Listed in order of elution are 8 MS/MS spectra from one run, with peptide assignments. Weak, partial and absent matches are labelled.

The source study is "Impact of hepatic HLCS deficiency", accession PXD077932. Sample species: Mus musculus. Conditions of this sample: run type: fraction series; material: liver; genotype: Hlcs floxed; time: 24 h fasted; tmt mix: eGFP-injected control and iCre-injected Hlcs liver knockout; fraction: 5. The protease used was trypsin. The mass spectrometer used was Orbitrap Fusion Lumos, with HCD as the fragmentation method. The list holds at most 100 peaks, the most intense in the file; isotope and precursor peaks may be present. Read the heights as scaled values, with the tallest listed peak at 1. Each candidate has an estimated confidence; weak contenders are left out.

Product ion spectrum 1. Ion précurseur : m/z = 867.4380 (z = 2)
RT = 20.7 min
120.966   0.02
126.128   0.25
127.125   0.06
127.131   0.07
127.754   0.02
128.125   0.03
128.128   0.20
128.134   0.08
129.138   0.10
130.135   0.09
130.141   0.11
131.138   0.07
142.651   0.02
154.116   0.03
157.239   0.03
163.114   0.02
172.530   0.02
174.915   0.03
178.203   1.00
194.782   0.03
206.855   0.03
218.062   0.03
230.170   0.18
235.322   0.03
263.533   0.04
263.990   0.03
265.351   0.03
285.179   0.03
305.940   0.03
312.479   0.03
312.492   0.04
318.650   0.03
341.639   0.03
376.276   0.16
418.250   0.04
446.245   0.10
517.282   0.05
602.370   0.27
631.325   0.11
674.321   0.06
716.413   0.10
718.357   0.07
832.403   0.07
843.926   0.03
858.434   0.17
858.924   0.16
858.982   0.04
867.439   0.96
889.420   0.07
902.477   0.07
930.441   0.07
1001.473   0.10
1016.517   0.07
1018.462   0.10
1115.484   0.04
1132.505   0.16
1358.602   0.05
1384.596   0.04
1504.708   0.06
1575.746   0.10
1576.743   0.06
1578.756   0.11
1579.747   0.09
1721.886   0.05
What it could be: {"[TMT6plex]-SEANSNGENPEK[TMT6plex]": "confident"}
PTMs: a TMT 6/10/11-plex tag on the N-terminus and a TMT 6/10/11-plex tag on K12
Theoretical neutral mass: 1732.8634 Da
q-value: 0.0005
Protein: G protein-regulated inducer of neurite outgrowth 3 (Gprin3, Q8BWS5)
Peak assignments: 376.276 y1+ +K[TMT6plex], 602.370 y3+ +PE, 716.413 y4+ +N, 902.477 y6+ +GE, 1016.517 y7+ +N, 446.245 b2+ +[TMT6plex]-SE, 517.282 b3+ +A, 631.325 b4+ +N, 718.357 b5+ +S, 832.403 b6+ +N, 889.420 b7+ +G, 1018.462 b8+ +E, 1132.505 b9+ +N, 1358.602 b11+ +PE, 1115.484 b9-NH3+, 418.250 a2+, 858.434 parent-H2O++, 858.924 parent-NH3++, 867.439 parent++, 230.170 intact tag, 126.128 reporter ion, 127.125 reporter ion, 127.131 reporter ion, 128.125 reporter ion, 128.128 reporter ion, 128.134 reporter ion, 129.138 reporter ion, 130.135 reporter ion, 130.141 reporter ion, 131.138 reporter ion

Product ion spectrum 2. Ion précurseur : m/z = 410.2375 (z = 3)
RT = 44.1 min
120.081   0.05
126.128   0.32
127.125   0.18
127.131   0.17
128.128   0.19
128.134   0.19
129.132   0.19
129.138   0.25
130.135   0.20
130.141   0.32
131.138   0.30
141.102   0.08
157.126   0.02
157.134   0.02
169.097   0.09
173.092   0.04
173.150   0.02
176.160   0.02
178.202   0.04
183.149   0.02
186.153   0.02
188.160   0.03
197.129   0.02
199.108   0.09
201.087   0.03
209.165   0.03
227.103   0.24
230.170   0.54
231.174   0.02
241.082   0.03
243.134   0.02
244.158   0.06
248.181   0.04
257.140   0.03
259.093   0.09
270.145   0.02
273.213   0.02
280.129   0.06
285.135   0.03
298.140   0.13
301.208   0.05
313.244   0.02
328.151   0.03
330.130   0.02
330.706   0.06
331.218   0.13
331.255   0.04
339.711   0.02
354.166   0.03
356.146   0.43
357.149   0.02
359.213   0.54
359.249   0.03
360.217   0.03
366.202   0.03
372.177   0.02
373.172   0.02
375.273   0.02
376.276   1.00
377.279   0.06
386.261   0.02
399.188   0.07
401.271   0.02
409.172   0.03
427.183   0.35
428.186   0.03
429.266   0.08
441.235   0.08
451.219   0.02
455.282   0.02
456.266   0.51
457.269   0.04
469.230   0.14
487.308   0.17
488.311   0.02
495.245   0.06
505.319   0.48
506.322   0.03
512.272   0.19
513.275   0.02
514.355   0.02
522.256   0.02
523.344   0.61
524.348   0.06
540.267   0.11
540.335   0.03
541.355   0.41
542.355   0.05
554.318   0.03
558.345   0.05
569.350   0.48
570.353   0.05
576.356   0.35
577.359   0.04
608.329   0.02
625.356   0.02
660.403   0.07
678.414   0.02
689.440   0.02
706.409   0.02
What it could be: {"APEEILAEK[TMT6plex]": "confident"}
PTMs: a TMT 6/10/11-plex tag on K9
Theoretical neutral mass: 1227.6914 Da
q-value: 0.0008
Peak assignments: 376.276 y1+ +K[TMT6plex], 505.319 y2+ +E, 576.356 y3+ +A, 689.440 y4+ +L, 169.097 b2+ +AP, 298.140 b3+ +E, 427.183 b4+ +E, 540.267 b5+ +I, 359.249 y1-NH3+, 487.308 y2-H2O+, 244.158 y2-H2O++, 558.345 y3-H2O+, 280.129 b3-H2O+, 522.256 b5-H2O+, 141.102 a2+, 270.145 a3+, 399.188 a4+, 512.272 a5+, 354.166 int EEI-H2O, 356.146 int PEE, 372.177 int EEI, 469.230 int PEEI, 230.170 intact tag, 126.128 reporter ion, 127.125 reporter ion, 127.131 reporter ion, 128.128 reporter ion, 128.134 reporter ion, 129.132 reporter ion, 129.138 reporter ion, 130.135 reporter ion, 130.141 reporter ion, 131.138 reporter ion, 231.174 intact tag M+1, 357.149 int PEE M+1, 377.279 y1+ M+1, 428.186 b4+ M+1, 488.311 y2-H2O+ M+1, 506.322 y2+ M+1, 513.275 a5+ M+1, 577.359 y3+ M+1

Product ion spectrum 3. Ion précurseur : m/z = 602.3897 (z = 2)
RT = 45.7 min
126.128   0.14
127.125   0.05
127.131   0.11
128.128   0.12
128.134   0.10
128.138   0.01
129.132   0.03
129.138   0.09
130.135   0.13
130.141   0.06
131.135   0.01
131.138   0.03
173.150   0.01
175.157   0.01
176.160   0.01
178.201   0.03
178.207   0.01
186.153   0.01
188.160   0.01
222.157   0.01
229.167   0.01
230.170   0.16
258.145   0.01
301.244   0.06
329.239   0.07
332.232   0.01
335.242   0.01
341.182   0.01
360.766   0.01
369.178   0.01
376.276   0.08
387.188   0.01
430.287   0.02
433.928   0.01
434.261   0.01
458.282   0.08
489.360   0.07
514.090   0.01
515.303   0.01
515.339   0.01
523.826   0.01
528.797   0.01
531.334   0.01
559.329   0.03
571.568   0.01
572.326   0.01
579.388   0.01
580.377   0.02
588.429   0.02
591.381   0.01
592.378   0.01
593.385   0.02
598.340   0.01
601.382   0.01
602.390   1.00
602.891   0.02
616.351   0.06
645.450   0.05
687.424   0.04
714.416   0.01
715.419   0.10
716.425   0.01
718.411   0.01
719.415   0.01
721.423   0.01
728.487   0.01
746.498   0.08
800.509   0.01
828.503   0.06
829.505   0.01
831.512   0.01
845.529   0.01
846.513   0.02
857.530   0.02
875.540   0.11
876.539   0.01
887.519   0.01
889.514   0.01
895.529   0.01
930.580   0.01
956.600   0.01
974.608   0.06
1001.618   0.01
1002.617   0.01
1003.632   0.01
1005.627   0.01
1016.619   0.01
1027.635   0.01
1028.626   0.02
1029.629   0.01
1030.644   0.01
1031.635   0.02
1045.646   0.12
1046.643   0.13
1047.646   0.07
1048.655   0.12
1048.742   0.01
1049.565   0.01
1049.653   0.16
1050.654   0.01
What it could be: {"[TMT6plex]-VETGVLK[TMT6plex]": "confident"}
PTMs: a TMT 6/10/11-plex tag on the N-terminus and a TMT 6/10/11-plex tag on K7
Theoretical neutral mass: 1202.7640 Da
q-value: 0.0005
Protein: Elongation factor 1-alpha 1 (Eef1a1, P10126)
Peak assignments: 376.276 y1+ +K[TMT6plex], 489.360 y2+ +L, 588.429 y3+ +V, 645.450 y4+ +G, 746.498 y5+ +T, 875.540 y6+ +E, 329.239 b1+ +[TMT6plex]-V, 458.282 b2+ +E, 559.329 b3+ +T, 616.351 b4+ +G, 715.419 b5+ +V, 828.503 b6+ +L, 728.487 y5-H2O+, 857.530 y6-H2O+, 598.340 b4-H2O+, 301.244 a1+, 430.287 a2+, 531.334 a3+, 687.424 a5+, 800.509 a6+, 593.385 parent-H2O++, 602.390 parent++, 258.145 int TGV, 387.188 int ETGV, 230.170 intact tag, 126.128 reporter ion, 127.125 reporter ion, 127.131 reporter ion, 128.128 reporter ion, 128.134 reporter ion, 128.138 reporter ion, 129.132 reporter ion, 129.138 reporter ion, 130.135 reporter ion, 130.141 reporter ion, 131.135 reporter ion, 131.138 reporter ion, 602.891 parent++ M+1, 716.425 b5+ M+1, 829.505 b6+ M+1, 876.539 y6+ M+1

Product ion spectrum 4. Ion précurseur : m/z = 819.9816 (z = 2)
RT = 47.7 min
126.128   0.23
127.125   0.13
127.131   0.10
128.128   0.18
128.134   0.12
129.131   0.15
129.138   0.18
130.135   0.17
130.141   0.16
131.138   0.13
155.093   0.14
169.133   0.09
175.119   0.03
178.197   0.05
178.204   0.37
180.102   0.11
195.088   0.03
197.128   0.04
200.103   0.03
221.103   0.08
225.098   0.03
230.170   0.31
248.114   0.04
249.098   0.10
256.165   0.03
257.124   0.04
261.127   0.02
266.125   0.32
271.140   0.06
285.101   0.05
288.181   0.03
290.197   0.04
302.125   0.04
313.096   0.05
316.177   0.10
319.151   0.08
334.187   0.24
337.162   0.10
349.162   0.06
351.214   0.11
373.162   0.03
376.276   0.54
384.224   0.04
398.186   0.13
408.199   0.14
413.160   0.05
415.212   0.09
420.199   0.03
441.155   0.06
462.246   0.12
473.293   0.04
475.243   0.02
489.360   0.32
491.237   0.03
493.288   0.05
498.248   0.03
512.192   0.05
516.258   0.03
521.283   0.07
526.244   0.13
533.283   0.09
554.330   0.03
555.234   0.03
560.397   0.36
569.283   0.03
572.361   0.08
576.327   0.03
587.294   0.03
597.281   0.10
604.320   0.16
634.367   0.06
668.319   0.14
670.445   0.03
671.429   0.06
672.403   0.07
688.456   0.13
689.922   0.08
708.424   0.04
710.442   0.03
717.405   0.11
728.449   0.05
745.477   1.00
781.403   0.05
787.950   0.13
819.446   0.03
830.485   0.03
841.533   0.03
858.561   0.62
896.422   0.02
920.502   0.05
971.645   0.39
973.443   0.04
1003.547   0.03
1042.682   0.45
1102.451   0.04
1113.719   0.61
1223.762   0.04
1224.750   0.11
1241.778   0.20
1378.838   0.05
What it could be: {"LM[Oxidation]HQAALLGQALK[TMT6plex]": "confident"}
PTMs: oxidation on M2 and a TMT 6/10/11-plex tag on K13
Theoretical neutral mass: 1637.9490 Da
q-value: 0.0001
Protein: Thioredoxin reductase 1, cytoplasmic (Txnrd1, Q9JMH6)
Peak assignments: 376.276 y1+ +K[TMT6plex], 489.360 y2+ +L, 560.397 y3+ +A, 688.456 y4+ +Q, 745.477 y5+ +G, 858.561 y6+ +L, 971.645 y7+ +L, 1042.682 y8+ +A, 1113.719 y9+ +A, 1241.778 y10+ +Q, 1378.838 y11+ +H, 689.922 y11++, 261.127 b2+ +LM[Oxidation], 398.186 b3+ +H, 526.244 b4+ +Q, 597.281 b5+ +A, 668.319 b6+ +A, 781.403 b7+ +L, 670.445 y4-H2O+, 671.429 y4-NH3+, 728.449 y5-NH3+, 841.533 y6-NH3+, 1224.750 y10-NH3+, 197.128 b2-CH4SO+, 334.187 b3-CH4SO+, 462.246 b4-CH4SO+, 533.283 b5-CH4SO+, 604.320 b6-CH4SO+, 717.405 b7-CH4SO+, 830.485 b8-CH4SO+, 498.248 a4+, 569.283 a5+, 200.103 int QA, 256.165 int AAL, 257.124 int GQA, 266.125 int HQ, 271.140 int QAA, 285.101 int M[Oxidation]H, 337.162 int HQA, 384.224 int QAAL, 408.199 int HQAA, 413.160 int M[Oxidation]HQ, 230.170 intact tag, 126.128 reporter ion, 127.125 reporter ion, 127.131 reporter ion, 128.128 reporter ion, 128.134 reporter ion, 129.131 reporter ion, 129.138 reporter ion, 130.135 reporter ion, 130.141 reporter ion, 131.138 reporter ion

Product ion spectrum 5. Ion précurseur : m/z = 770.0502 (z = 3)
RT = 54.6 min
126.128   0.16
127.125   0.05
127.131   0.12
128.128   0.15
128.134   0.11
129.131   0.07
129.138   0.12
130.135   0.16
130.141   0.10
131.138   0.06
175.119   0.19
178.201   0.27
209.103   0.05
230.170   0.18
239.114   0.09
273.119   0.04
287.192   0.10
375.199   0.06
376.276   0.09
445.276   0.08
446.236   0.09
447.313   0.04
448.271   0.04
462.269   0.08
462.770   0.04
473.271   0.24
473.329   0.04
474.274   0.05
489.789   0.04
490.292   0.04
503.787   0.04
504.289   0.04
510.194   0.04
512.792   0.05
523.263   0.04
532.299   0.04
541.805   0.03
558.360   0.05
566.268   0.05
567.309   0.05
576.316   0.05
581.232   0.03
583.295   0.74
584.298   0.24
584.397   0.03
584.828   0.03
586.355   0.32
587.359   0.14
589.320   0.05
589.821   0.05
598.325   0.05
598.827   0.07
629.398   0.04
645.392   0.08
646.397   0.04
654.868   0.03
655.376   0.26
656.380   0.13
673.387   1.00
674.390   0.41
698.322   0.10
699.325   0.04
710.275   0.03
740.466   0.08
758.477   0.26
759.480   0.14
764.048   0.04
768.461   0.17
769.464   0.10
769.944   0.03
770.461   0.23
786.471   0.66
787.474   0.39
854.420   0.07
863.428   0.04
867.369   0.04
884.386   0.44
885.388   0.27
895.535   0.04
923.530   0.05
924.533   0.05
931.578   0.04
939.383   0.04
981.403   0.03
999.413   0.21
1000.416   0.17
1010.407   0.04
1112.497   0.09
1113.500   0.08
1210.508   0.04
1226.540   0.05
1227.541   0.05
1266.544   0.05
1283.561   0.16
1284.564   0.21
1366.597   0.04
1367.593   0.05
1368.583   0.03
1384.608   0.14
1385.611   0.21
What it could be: {"[TMT6plex]-GWLSLHTGNLDGEDHAAER with an M+1 precursor": "confident"}
PTMs: a TMT 6/10/11-plex tag on the N-terminus
Theoretical neutral mass: 2306.1243 Da
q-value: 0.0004
Protein: Small ribosomal subunit protein uS3m (Mrps24, Q9CQV5)
Peak assignments: 175.119 y1+ +R, 375.199 y3+ +AE, 446.236 y4+ +A, 583.295 y5+ +H, 698.322 y6+ +D, 884.386 y8+ +GE, 999.413 y9+ +D, 1112.497 y10+ +L, 1226.540 y11+ +N, 1283.561 y12+ +G, 1384.608 y13+ +T, 287.192 b1+ +[TMT6plex]-G, 473.271 b2+ +W, 586.355 b3+ +L, 673.387 b4+ +S, 786.471 b5+ +L, 923.530 b6+ +H, 462.269 b6++, 512.792 b7++ +T, 598.325 b9++ +GN, 654.868 b10++ +L, 566.268 y5-NH3+, 981.403 y9-H2O+, 1266.544 y12-NH3+, 1366.597 y13-H2O+, 1367.593 y13-NH3+, 655.376 b4-H2O+, 503.787 b7-H2O++, 532.299 b8-H2O++, 589.320 b9-H2O++, 854.420 b14-NH3++, 445.276 a2+, 558.360 a3+, 645.392 a4+, 758.477 a5+, 895.535 a6+, 209.103 int HA, 239.114 int HT, 273.119 int TGN, 230.170 intact tag, 126.128 reporter ion, 127.125 reporter ion, 127.131 reporter ion, 128.128 reporter ion, 128.134 reporter ion, 129.131 reporter ion, 129.138 reporter ion, 130.135 reporter ion, 130.141 reporter ion, 131.138 reporter ion, 462.770 b6++ M+1, 474.274 b2+ M+1, 504.289 b7-H2O++ M+1, 584.298 y5+ M+1, 587.359 b3+ M+1, 589.821 b9-H2O++ M+1, 598.827 b9++ M+1, 646.397 a4+ M+1, 656.380 b4-H2O+ M+1, 674.390 b4+ M+1, 699.325 y6+ M+1, 759.480 a5+ M+1, 787.474 b5+ M+1, 885.388 y8+ M+1, 924.533 b6+ M+1, 1000.416 y9+ M+1, 1113.500 y10+ M+1, 1227.541 y11+ M+1, 1284.564 y12+ M+1, 1385.611 y13+ M+1

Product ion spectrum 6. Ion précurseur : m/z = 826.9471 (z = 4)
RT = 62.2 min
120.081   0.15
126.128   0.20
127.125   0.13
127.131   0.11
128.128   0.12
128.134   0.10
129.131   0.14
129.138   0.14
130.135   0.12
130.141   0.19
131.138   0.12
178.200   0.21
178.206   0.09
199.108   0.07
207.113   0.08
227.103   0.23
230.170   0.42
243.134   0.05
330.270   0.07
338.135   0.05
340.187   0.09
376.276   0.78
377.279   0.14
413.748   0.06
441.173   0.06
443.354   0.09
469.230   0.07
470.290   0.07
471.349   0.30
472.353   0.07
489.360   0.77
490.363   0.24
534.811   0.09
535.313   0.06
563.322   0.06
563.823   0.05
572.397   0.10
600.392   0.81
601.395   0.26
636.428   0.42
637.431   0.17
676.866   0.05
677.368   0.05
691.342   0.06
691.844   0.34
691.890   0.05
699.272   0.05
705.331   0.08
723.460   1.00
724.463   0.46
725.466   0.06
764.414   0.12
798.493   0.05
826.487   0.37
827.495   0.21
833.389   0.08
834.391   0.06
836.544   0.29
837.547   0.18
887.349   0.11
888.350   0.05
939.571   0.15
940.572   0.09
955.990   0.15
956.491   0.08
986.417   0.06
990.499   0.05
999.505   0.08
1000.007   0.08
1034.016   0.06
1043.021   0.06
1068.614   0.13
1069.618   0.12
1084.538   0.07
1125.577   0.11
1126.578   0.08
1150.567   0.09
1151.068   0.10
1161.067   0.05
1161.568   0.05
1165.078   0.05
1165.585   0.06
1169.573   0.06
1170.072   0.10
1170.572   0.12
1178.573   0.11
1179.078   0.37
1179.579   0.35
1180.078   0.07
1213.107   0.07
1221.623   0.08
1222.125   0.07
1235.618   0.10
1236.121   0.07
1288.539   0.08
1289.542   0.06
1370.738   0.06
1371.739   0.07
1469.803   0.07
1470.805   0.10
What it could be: {"K[TMT6plex]IEPELEGSSAVTSHDSSTNGLISFIK[TMT6plex]": "tentative", "[TMT6plex]-KIEPELEGSSAVTSHDSSTNGLISFIK[TMT6plex]": "tentative"}
Protein: Glucose-6-phosphate isomerase (Gpi, P06745)
Peak assignments (best match): 376.276 y1+ +K[TMT6plex], 489.360 y2+ +I, 636.428 y3+ +F, 723.460 y4+ +S, 836.544 y5+ +I, 471.349 b2+ +K[TMT6plex]I, 600.392 b3+ +E, 413.748 b5++ +PE, 939.571 b6+ +L, 470.290 b6++, 1068.614 b7+ +E, 534.811 b7++, 563.322 b8++ +G, 1370.738 b11+ +SSA, 1469.803 b12+ +V, 1178.573 b21++, 676.866 b11-H2O++, 990.499 b17-NH3++, 1034.016 b18-NH3++, 1084.538 b19-NH3++, 1169.573 b21-H2O++, 1170.072 b21-NH3++, 330.270 a1+, 443.354 a2+, 572.397 a3+, 199.108 int EP-CO, 227.103 int EP, 243.134 int IE, 340.187 int IEP, 441.173 int TSHD, 469.230 int IEPE, 120.081 F immonium, 230.170 intact tag, 126.128 reporter ion, 127.125 reporter ion, 127.131 reporter ion, 128.128 reporter ion, 128.134 reporter ion, 129.131 reporter ion, 129.138 reporter ion, 130.135 reporter ion, 130.141 reporter ion, 131.138 reporter ion, 377.279 y1+ M+1, 472.353 b2+ M+1, 490.363 y2+ M+1, 535.313 b7++ M+1, 563.823 b8++ M+1, 601.395 b3+ M+1, 637.431 y3+ M+1, 677.368 b11-H2O++ M+1, 724.463 y4+ M+1, 725.466 y4+ M+2, 837.547 y5+ M+1, 940.572 b6+ M+1, 1069.618 b7+ M+1, 1170.572 b21-NH3++ M+1, 1371.739 b11+ M+1, 1470.805 b12+ M+1

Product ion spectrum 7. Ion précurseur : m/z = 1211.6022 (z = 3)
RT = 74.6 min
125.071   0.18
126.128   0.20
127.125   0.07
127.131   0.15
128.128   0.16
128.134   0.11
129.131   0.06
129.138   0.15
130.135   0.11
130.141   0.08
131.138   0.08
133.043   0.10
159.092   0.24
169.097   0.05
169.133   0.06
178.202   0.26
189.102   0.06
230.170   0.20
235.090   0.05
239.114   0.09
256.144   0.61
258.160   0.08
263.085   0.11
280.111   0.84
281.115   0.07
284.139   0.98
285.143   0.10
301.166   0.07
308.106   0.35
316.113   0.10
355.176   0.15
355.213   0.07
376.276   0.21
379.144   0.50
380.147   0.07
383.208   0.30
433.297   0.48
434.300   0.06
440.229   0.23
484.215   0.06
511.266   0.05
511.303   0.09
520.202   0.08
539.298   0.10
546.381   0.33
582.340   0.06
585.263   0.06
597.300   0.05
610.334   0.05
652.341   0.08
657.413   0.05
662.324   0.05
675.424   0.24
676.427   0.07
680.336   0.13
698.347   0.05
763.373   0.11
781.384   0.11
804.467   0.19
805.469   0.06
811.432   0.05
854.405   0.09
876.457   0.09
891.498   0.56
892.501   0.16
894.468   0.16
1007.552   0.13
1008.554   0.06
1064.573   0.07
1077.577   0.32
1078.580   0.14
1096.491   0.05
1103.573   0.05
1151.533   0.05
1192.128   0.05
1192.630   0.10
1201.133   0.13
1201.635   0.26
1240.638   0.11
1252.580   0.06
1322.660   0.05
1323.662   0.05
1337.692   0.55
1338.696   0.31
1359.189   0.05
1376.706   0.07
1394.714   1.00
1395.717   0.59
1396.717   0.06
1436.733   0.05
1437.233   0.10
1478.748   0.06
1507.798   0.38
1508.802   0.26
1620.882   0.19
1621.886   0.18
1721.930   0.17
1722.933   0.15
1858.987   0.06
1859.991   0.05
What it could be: {"C[Carbamidomethyl]FAPWVGVAEDPVTGSTHTLLGPYWSEELGK[TMT6plex]": "confident"}
PTMs: carbamidomethylation on C1 and a TMT 6/10/11-plex tag on K31
Theoretical neutral mass: 3631.7860 Da
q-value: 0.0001
Protein: Phenazine biosynthesis-like domain-containing protein 2 (Pbld2, Q9CXN7)
Peak assignments: 376.276 y1+ +K[TMT6plex], 433.297 y2+ +G, 546.381 y3+ +L, 675.424 y4+ +E, 804.467 y5+ +E, 891.498 y6+ +S, 1077.577 y7+ +W, 539.298 y7++, 1240.638 y8+ +Y, 1337.692 y9+ +P, 1394.714 y10+ +G, 1507.798 y11+ +L, 1620.882 y12+ +L, 1721.930 y13+ +T, 1858.987 y14+ +H, 1201.133 y20++, 1436.733 y25++, 308.106 b2+ +C[Carbamidomethyl]F, 379.144 b3+ +A, 657.413 y4-H2O+, 1376.706 y10-H2O+, 1192.128 y20-H2O++, 1192.630 y20-NH3++, 133.043 a1+, 280.111 a2+, 169.097 int AP, 239.114 int TH, 256.144 int PW-CO, 284.139 int PW, 316.113 int AED, 355.176 int APW, 383.208 int PWV, 440.229 int PWVG, 610.334 int PWVGVA, 159.092 W immonium, 230.170 intact tag, 126.128 reporter ion, 127.125 reporter ion, 127.131 reporter ion, 128.128 reporter ion, 128.134 reporter ion, 129.131 reporter ion, 129.138 reporter ion, 130.135 reporter ion, 130.141 reporter ion, 131.138 reporter ion, 281.115 a2+ M+1, 285.143 int PW M+1, 380.147 b3+ M+1, 434.300 y2+ M+1, 676.427 y4+ M+1, 805.469 y5+ M+1, 892.501 y6+ M+1, 1078.580 y7+ M+1, 1201.635 y20++ M+1, 1338.696 y9+ M+1, 1395.717 y10+ M+1, 1396.717 y10+ M+2, 1437.233 y25++ M+1, 1508.802 y11+ M+1, 1621.886 y12+ M+1, 1722.933 y13+ M+1, 1859.991 y14+ M+1

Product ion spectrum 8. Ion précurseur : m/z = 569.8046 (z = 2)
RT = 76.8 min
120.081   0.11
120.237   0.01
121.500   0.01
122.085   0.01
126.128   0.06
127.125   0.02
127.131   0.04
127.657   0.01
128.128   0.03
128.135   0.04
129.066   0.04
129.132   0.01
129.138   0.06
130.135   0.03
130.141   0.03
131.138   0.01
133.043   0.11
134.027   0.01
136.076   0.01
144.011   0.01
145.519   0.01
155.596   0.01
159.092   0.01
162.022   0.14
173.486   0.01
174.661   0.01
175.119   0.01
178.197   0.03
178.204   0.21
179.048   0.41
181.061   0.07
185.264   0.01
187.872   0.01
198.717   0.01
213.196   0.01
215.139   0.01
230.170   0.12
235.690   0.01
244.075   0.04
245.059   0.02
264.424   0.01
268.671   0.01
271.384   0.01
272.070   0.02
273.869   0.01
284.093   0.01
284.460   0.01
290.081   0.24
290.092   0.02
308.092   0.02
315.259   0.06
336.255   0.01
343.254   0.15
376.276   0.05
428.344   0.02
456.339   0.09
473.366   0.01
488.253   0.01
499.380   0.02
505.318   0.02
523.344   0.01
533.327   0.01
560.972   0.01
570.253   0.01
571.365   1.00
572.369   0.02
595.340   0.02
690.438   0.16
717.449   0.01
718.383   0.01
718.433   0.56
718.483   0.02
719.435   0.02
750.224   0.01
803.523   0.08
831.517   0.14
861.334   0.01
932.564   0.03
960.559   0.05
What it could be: {"[TMT6plex]-LIDFLEC[Carbamidomethyl]": "fairly confident"}
PTMs: a TMT 6/10/11-plex tag on the N-terminus and carbamidomethylation on C7
Theoretical neutral mass: 1137.5943 Da
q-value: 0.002
Protein: Probable ATP-dependent RNA helicase DDX5 (Ddx5, Q61656)
Peak assignments: 179.048 y1+ +C[Carbamidomethyl], 308.092 y2+ +E, 343.254 b1+ +[TMT6plex]-L, 456.339 b2+ +I, 718.433 b4+ +DF, 831.517 b5+ +L, 960.559 b6+ +E, 290.081 y2-H2O+, 315.259 a1+, 428.344 a2+, 690.438 a4+, 803.523 a5+, 932.564 a6+, 120.081 F immonium, 133.043 C(cam) immonium, 230.170 intact tag, 126.128 reporter ion, 127.125 reporter ion, 127.131 reporter ion, 128.128 reporter ion, 128.135 reporter ion, 129.132 reporter ion, 129.138 reporter ion, 130.135 reporter ion, 130.141 reporter ion, 131.138 reporter ion, 719.435 b4+ M+1